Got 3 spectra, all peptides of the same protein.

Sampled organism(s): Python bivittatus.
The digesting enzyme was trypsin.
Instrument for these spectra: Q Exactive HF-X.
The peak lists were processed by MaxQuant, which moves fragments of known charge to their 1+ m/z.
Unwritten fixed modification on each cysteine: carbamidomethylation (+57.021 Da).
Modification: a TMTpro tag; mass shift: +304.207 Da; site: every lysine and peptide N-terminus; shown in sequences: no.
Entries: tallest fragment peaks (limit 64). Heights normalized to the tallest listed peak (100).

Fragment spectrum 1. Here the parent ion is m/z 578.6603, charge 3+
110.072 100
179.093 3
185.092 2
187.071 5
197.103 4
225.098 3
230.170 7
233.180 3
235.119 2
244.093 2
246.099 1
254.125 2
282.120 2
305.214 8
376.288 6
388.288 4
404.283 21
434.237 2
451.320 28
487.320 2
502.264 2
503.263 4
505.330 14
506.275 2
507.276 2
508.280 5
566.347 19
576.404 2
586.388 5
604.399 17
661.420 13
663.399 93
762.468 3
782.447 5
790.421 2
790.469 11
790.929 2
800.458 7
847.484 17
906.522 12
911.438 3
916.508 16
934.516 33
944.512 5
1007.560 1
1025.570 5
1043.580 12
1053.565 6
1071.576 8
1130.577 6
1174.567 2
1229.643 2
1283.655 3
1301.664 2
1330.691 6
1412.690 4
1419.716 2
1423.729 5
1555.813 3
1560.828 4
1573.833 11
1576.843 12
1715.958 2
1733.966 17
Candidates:
- VTVGEGSHPDK, near certain, 99%
Explained peaks: 110.072 [imm(H)], 187.071 [int. GE], 197.103 [int. SH-CO], 225.098 [int. SH], 235.119 [int. HP], 244.093 [int. GEG], 282.120 [int. GSH], 305.214 [cleaved tag], 376.288 [a1], 404.283 [b1], 451.320 [y1], 487.320 [b2-H2O], 505.330 [b2], 566.347 [y2], 576.404 [a3], 586.388 [b3-H2O], 604.399 [b3], 661.420 [b4], 663.399 [y3], 762.468 [a5], 782.447 [y4-H2O], 790.469 [b5], 800.458 [y4], 847.484 [b6], 906.522 [a7], 916.508 [b7-H2O], 934.516 [b7], 944.512 [y6], 1043.580 [a8], 1053.565 [b8-H2O], 1071.576 [b8], 1130.577 [y8], 1229.643 [y9], 1283.655 [b10], 1330.691 [y10], 1733.966 [parent]

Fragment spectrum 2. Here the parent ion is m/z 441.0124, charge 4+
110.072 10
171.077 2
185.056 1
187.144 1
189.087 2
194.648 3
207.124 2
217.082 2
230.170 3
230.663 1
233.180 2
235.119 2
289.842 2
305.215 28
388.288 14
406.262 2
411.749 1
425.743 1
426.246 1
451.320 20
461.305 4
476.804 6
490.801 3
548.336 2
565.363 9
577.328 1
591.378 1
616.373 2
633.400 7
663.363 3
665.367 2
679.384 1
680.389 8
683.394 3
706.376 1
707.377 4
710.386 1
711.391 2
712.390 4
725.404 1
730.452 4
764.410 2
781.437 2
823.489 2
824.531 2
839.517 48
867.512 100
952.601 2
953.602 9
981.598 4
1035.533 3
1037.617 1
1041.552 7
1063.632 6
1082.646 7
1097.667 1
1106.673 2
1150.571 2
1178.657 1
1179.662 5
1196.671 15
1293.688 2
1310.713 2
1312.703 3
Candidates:
- TARPHITDNK, near certain, 99%
Explained peaks: 110.072 [imm(H)], 189.087 [int. TD-CO], 207.124 [int. PH-CO], 217.082 [int. TD], 235.119 [int. PH], 289.842 [b5+++], 305.215 [cleaved tag], 406.262 [b1], 425.743 [b5-NH3++], 426.246 [b5-NH3++ iso1], 451.320 [y1], 490.801 [b6++], 548.336 [y2-NH3], 565.363 [y2], 616.373 [b3-NH3], 633.400 [b3], 663.363 [y3-NH3], 680.389 [y3], 730.452 [b4], 764.410 [y4-NH3], 781.437 [y4], 839.517 [a5], 867.512 [b5], 1063.632 [b7-H2O], 1178.657 [b8-H2O], 1196.671 [b8], 1293.688 [b9-NH3], 1310.713 [b9]

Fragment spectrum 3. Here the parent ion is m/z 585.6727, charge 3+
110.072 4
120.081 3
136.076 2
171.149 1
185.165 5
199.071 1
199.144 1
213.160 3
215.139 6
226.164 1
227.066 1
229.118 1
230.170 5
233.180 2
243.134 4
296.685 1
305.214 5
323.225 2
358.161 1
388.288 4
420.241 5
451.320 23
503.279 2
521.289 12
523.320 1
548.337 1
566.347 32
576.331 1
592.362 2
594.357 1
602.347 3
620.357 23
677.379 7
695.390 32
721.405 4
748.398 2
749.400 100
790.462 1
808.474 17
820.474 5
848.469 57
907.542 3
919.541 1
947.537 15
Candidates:
- DTVEVVLEDK, near certain, 99%
Explained peaks: 171.149 [int. VV-CO], 185.165 [int. VL-CO], 199.144 [int. VV], 213.160 [int. VL], 215.139 [int. LE-CO], 226.164 [y1++], 229.118 [int. VE], 243.134 [int. LE], 305.214 [cleaved tag], 358.161 [int. LED], 420.241 [b1], 451.320 [y1], 503.279 [b2-H2O], 521.289 [b2], 548.337 [y2-H2O], 566.347 [y2], 592.362 [a3], 602.347 [b3-H2O], 620.357 [b3], 677.379 [y3-H2O], 695.390 [y3], 721.405 [a4], 749.400 [b4], 790.462 [y4-H2O], 808.474 [y4], 820.474 [a5], 848.469 [b5], 907.542 [y5], 919.541 [a6], 947.537 [b6]

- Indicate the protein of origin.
  Filamin-C (FLNC, A0A9F5IMK9).